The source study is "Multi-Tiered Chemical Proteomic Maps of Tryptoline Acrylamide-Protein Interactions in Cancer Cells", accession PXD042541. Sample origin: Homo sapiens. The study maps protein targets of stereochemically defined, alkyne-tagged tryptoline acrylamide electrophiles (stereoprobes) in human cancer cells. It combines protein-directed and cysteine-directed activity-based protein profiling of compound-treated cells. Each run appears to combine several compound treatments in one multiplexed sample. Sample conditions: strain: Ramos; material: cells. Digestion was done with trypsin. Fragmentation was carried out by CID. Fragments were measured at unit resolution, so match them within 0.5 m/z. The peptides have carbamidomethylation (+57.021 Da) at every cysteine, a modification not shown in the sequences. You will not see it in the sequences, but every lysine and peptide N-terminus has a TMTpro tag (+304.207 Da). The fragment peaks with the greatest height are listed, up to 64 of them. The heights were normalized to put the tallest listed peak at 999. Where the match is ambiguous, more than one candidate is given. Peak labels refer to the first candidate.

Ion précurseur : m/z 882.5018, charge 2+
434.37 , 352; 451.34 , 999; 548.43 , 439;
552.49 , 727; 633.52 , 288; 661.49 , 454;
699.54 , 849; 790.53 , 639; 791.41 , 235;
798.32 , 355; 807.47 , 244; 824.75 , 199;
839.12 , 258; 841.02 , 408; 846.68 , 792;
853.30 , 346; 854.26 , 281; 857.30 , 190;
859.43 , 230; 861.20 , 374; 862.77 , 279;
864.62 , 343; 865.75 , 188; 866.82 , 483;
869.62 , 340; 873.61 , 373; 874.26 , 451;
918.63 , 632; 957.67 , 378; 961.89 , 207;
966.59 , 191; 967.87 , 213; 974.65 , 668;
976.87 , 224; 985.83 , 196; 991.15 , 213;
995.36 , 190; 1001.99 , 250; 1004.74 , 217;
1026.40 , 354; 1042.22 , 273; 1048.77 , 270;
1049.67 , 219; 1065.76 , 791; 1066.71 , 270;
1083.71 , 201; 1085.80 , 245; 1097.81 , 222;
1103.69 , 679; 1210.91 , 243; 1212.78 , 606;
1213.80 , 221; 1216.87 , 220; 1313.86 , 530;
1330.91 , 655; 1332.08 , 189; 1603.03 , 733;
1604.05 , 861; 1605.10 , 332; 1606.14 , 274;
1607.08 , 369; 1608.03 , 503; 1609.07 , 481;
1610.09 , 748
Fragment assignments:
- b1, 434.37
- y1, 451.34
- b2, 548.43
- y2, 552.49
- a3, 633.52
- b3, 661.49
- y3, 699.54
- b4, 790.53
- b4 13C, 791.41
- y4, 846.68
- p-H2O²⁺, 873.61
- b5, 918.63
- y5, 974.65
- b6, 1065.76
- b6 13C, 1066.71
- y6-H2O, 1085.80
- y6, 1103.69
- b7, 1212.78
- b7 13C, 1213.80
- y7, 1216.87
- b8, 1313.86
- y8, 1330.91
- y8 13C, 1332.08
Sequences that fit: {"ENIEQFFTK": 0.99}
Mods: only the fixed ones
Elemental formula: C69[13C]14H128N14[15N]4O23
Calculated mass: 1762.9751 Da
Error: +7.9 ppm
Explained intensity: 47%
Cleavages seen: 8 of 8
Species: Homo sapiens
Neutral mass: 1762.989 Da
Order not fixed by the main ion series: none